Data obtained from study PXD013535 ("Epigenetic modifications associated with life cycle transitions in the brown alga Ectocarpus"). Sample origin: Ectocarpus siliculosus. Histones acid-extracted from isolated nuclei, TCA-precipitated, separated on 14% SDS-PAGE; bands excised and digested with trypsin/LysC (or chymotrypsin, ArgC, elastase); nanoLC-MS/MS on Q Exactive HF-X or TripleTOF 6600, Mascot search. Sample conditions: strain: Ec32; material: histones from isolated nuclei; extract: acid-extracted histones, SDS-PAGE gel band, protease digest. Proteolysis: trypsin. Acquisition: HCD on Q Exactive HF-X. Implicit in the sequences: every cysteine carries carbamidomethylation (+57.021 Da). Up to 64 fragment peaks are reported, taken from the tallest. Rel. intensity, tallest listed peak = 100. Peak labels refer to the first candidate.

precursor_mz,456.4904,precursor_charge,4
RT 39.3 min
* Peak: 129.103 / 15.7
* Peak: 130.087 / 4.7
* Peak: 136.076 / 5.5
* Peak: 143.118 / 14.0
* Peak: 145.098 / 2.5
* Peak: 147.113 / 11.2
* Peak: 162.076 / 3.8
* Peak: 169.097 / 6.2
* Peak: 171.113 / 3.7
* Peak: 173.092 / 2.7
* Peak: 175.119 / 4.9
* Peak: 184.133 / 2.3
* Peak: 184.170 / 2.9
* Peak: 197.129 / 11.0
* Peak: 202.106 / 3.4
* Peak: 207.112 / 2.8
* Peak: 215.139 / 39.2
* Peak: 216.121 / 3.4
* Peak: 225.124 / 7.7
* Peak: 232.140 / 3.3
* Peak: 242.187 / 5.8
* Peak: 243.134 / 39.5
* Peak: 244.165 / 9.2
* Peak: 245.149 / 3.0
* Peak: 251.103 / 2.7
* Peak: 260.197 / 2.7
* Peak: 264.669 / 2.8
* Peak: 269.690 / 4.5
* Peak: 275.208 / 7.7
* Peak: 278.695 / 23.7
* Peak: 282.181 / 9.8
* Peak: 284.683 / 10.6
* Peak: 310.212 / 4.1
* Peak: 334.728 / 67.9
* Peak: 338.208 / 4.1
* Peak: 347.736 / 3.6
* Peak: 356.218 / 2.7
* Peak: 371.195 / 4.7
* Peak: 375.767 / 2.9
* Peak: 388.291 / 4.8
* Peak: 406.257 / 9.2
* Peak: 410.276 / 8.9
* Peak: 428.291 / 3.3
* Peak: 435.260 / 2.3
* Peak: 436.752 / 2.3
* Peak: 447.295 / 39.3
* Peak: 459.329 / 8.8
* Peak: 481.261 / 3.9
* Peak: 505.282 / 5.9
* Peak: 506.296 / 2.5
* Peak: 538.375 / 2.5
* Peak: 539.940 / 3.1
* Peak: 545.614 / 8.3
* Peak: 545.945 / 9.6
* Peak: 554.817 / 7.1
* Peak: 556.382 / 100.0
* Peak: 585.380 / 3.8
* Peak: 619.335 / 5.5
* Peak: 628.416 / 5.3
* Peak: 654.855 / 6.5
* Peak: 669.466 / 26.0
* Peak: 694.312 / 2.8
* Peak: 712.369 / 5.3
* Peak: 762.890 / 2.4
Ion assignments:
143.118: a2
171.113: b2
175.119: y1
232.140: y2
436.752: y7(2+)
505.282: y8(2+)
554.817: y9(2+)
619.335: y10(2+)
654.855: y11(2+)
712.369: y12(2+)
762.890: y13(2+)
Peptide call: AVQTDAEVHRLELEGR [0.90]
Modified residues: none | Monoisotopic mass: 1821.9333 Da | Error: -0.5 ppm | Intensity explained: 9% | Species: Ectocarpus siliculosus | Order not shown by the fragments: A1-V2, R10-E14